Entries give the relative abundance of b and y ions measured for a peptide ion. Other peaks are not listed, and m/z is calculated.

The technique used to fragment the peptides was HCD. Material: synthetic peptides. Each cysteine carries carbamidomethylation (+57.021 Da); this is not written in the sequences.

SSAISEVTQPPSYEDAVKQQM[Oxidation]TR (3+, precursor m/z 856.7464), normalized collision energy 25
175.071 = 1 = b2
175.119 = 1 = y1
246.108 = 9 = b3
276.167 = 1 = y2
359.193 = 6 = b4
423.202 = 1 = y3
446.225 = 2 = b5
489.263 = 1 = y8^2
546.777 = 1 = y9^2
551.261 = 1 = y4
575.267 = 5 = b6
611.298 = 1 = y10^2
674.336 = 6 = b7
679.319 = 1 = y5
736.346 = 1 = y12^2
775.383 = 3 = b8
784.872 = 3 = y13^2
807.414 = 1 = y6
833.399 = 100 = y14^2
897.428 = 4 = y15^2
903.442 = 3 = b9
906.483 = 1 = y7
947.952 = 21 = y16^2
977.520 = 1 = y8
997.486 = 9 = y17^2
1062.007 = 4 = y18^2
1073.519 = 1 = b20^2
1092.547 = 1 = y9
1105.523 = 14 = y19^2
1162.065 = 1 = y20^2
1221.589 = 1 = y10
1568.737 = 1 = y13
1665.790 = 2 = y14

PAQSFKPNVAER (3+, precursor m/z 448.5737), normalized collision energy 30
169.097 = 36 = b2
175.119 = 22 = y1
297.156 = 17 = b3
304.162 = 4 = y2
343.185 = 25 = y6^2
375.199 = 14 = y3
384.188 = 5 = b4
407.233 = 13 = y7^2
474.267 = 11 = y4
480.767 = 7 = y8^2
524.283 = 35 = y9^2
531.256 = 3 = b5
585.301 = 7 = b11^2
588.310 = 70 = y5
588.312 = 70 = y10^2
623.831 = 100 = y11^2
659.351 = 5 = b6
685.363 = 83 = y6
813.458 = 8 = y7
960.526 = 5 = y8
1047.558 = 5 = y9

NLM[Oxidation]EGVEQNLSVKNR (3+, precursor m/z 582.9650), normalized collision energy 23
175.119 = 1 = y1
228.134 = 16 = b2
289.162 = 1 = y2
302.182 = 1 = y5^2
375.170 = 10 = b3
415.746 = 1 = y7^2
417.257 = 2 = y3
479.775 = 4 = y8^2
504.212 = 4 = b4
516.325 = 1 = y4
544.296 = 11 = y9^2
561.234 = 1 = b5
593.831 = 5 = y10^2
603.357 = 4 = y5
622.341 = 39 = y11^2
660.302 = 1 = b6
686.863 = 55 = y12^2
716.441 = 1 = y6
760.380 = 100 = y13^2
816.922 = 2 = y14^2
830.484 = 1 = y7
958.543 = 1 = y8
1087.585 = 2 = y9

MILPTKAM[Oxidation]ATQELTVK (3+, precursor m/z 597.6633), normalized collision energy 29
147.113 = 10 = y1
245.132 = 41 = b2
246.181 = 3 = y2
347.229 = 2 = y3
358.216 = 5 = b3
460.313 = 2 = y4
554.289 = 1 = y10^2
589.356 = 2 = y5
618.337 = 8 = y11^2
668.861 = 8 = y12^2
717.387 = 100 = y13^2
773.404 = 1 = b14^2
773.929 = 65 = y14^2
818.462 = 3 = y7
830.471 = 6 = y15^2
889.499 = 3 = y8
1036.534 = 4 = y9
1107.571 = 7 = y10
1336.714 = 2 = y12

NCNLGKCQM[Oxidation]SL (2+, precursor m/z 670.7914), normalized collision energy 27
132.102 = 2 = y1
219.134 = 25 = y2
275.081 = 100 = b2
366.169 = 18 = y3
389.124 = 46 = b3
476.733 = 1 = y8^2
488.210 = 10 = b8^2
494.228 = 6 = y4
502.208 = 47 = b4
559.229 = 8 = b5
561.728 = 25 = b9^2
605.244 = 14 = b10^2
613.770 = 12 = y10^2
654.259 = 14 = y5
687.324 = 3 = b6
782.354 = 13 = y6
839.375 = 100 = y7
847.355 = 8 = b7
952.459 = 32 = y8
975.414 = 16 = b8
1066.502 = 57 = y9
1122.449 = 7 = b9

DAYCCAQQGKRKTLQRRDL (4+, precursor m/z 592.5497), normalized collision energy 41
187.071 = 17 = b2
350.135 = 8 = b3
457.616 = 3 = y11^3
500.302 = 6 = y12^3
542.989 = 14 = y13^3
566.668 = 33 = y14^3
620.011 = 93 = y15^3
673.355 = 100 = y16^3
685.921 = 5 = y11^2
727.709 = 39 = y17^3
749.950 = 5 = y12^2
849.498 = 4 = y14^2
929.513 = 6 = y15^2

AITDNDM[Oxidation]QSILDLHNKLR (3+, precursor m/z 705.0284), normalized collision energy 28
175.119 = 5 = y1
185.128 = 22 = b2
286.176 = 6 = b3
288.203 = 2 = y2
334.204 = 3 = y5^2
390.746 = 8 = y6^2
401.203 = 1 = b4
416.298 = 1 = y3
448.259 = 3 = y7^2
504.801 = 5 = y8^2
530.341 = 5 = y4
561.343 = 5 = y9^2
604.859 = 10 = y10^2
667.400 = 6 = y5
668.888 = 8 = y11^2
742.406 = 12 = y12^2
780.484 = 9 = y6
799.920 = 14 = y13^2
856.941 = 26 = y14^2
895.511 = 8 = y7
914.455 = 30 = y15^2
964.978 = 100 = y16^2
969.983 = 1 = b17^2
1008.595 = 10 = y8
1121.679 = 3 = y9
1208.711 = 4 = y10
1336.770 = 2 = y11

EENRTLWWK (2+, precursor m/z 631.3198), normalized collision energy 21
147.113 = 51 = y1
333.192 = 74 = y2
502.277 = 90 = y7^2
519.271 = 27 = y3
529.237 = 4 = b4
558.267 = 21 = b8^2
566.799 = 36 = y8^2
733.403 = 4 = y5
743.368 = 38 = b6
929.448 = 100 = b7
1115.527 = 76 = b8